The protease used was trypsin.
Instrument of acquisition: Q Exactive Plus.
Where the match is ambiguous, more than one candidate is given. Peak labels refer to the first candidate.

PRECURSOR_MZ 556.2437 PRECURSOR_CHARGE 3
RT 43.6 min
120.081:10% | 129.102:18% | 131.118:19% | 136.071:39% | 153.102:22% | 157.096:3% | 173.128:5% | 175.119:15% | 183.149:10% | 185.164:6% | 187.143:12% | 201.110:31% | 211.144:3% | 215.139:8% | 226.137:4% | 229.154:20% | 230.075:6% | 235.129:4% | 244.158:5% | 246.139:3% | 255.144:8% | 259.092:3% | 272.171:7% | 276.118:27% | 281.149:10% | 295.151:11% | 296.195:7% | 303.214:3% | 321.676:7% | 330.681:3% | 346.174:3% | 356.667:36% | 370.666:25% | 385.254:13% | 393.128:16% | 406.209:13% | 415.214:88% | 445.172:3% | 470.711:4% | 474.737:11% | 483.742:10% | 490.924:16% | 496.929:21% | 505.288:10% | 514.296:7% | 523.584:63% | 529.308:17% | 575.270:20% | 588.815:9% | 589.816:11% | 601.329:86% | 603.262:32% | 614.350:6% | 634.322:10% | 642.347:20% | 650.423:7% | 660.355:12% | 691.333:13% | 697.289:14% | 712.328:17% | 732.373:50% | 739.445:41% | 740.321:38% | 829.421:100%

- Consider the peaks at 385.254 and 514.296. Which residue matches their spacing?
  That is a gap of 129.042, so it matches glutamate (E) (residue mass 129.043).

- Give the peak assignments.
  y(1): 175.119
internal PL-28: 183.149
internal PL: 211.144
y(2)-17: 255.144
y(2): 272.171
b(6)-98^2: 370.666
y(3): 385.254
b(3)-98: 393.128
y(7)-18^2: 406.209
y(7)^2: 415.214
internal PMSE: 445.172
y(8)-18^2: 474.737
y(8)^2: 483.742
y(4): 514.296
precursor-98^3: 523.584
y(10)^2: 588.815
y(5): 601.329
b(5)-98: 603.262
y(6): 732.373
b(6)-98: 740.321
y(7): 829.421

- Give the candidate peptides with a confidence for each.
  S(ph)RS(ph)PLHPMSEIPR, probability 0.99

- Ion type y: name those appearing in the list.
  y1, y2, y3, y4, y5, y6, y7, y8 and y10.

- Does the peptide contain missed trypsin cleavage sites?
  Yes; the enzyme missed 1, after R2.

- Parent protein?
  E3 ubiquitin-protein ligase RLIM (RLIM, Q9NVW2), residues 228 to 240.

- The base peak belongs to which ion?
  It is y(7) at m/z 829.421: the last 7 residues (PMSEIPR), charge 1+.